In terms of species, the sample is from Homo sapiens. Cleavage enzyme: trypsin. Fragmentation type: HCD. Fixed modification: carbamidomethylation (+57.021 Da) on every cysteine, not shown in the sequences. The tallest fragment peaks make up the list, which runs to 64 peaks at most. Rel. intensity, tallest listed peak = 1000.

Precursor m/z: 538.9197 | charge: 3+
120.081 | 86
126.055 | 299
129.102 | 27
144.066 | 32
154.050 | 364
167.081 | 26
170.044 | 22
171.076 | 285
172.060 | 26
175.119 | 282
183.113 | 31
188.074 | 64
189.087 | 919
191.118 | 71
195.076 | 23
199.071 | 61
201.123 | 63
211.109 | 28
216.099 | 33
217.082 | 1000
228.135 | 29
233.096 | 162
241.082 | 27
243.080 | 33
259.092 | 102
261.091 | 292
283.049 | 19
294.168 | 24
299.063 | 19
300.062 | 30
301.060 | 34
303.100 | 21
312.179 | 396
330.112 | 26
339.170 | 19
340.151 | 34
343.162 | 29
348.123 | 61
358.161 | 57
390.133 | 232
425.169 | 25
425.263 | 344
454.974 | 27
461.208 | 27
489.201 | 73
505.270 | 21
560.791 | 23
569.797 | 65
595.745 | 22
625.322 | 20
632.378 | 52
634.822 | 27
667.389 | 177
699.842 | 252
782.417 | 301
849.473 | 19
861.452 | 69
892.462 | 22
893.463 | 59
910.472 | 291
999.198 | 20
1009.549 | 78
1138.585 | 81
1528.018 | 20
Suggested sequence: SQ[+0.9840]MEEVQDELIHR
Probability: 99%
Theoretical neutral mass: 1613.7355 Da | Error: +1.1 ppm | Order taken from the database: S1-Q2, E9-L10
Fragment matches: b2 217.082 | a2 189.087 | y2 312.179 | y3 425.263 | y6 782.417 | internal Q[+0.9840]M 261.091 | y7 910.472 | y1 175.119 | y11(2+) 699.842 | internal Q[+0.9840]ME 390.133 | y5 667.389 | internal Q[+0.9840]M-CO 233.096 | internal EE 259.092 | y9 1138.585 | y8 1009.549 | internal MEEV 489.201 | y9(2+) 569.797 | b3 348.123 | b2-H2O 199.071 | internal EEV 358.161 | internal EEV-H2O 340.151 | internal VQD 343.162 | internal VQ 228.135 | internal EE-H2O 241.082 | b3-H2O 330.112 | y2-H2O 294.168 | y9-H2O(2+) 560.791 | y7-H2O 892.462